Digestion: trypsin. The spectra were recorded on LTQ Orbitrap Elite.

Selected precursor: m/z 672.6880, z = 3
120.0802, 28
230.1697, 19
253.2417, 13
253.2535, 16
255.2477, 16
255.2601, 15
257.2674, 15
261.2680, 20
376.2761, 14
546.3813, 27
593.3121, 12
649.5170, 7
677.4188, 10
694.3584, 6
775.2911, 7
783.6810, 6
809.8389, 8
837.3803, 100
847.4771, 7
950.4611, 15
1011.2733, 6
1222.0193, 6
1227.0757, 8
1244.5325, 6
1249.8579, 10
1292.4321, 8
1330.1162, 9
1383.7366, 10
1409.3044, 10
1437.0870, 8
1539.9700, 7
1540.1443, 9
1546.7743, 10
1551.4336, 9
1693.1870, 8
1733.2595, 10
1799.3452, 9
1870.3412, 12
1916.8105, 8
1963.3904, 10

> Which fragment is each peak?
376.2761  y1 +K[+229.1629]
546.3813  y3 +GI
677.4188  y4 +M
593.3121  b3 +[+229.1629]-SFE
837.3803  b5 +ED
950.4611  b6 +I
120.0802  imm(F)
230.1697  whole tag

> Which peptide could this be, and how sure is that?
* [+229.1629]-SFEEDIFNQMGIK[+229.1629] - near certain

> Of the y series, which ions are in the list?
y1, y3 and y4.

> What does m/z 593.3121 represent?
Peak at m/z 593.3121, assigned b3: the first 3 residues (SFE), charge 1+.

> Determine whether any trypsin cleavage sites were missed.
There are none.

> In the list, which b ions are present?
b3, b5 and b6.